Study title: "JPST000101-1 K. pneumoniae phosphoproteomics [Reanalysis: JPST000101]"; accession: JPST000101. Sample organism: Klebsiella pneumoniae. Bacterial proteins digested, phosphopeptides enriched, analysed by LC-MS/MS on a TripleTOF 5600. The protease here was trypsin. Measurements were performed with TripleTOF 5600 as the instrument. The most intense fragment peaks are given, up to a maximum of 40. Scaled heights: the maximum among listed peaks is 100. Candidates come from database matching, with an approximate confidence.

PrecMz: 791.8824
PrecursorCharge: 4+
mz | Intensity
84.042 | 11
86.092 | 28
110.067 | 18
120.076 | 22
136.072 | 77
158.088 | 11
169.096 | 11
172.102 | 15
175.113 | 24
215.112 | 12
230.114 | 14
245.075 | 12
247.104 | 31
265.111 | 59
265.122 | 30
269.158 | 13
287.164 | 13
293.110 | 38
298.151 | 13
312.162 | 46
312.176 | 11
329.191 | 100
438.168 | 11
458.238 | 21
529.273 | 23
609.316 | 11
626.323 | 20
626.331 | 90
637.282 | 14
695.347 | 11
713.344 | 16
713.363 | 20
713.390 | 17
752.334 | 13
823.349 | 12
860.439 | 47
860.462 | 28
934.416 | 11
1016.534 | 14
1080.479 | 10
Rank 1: EYYEQDEELHQALTQIGTGVFSPAEPGR (prob. 0.90)
Monoisotopic mass: 3163.4734 Da; Intensity explained: 40%; Bonds covered: 8 of 27; Measured neutral mass: 3163.500 Da
Peak annotations:
ion	m/z
y3	329.191
y4	458.238
y5	529.273
y6	626.323
y7	713.363
y8	860.439
y10	1016.534
b2	293.110
y2-NH3	215.112
y3-NH3	312.162
y7-H2O	695.347
b3-H2O	438.168
a2	265.122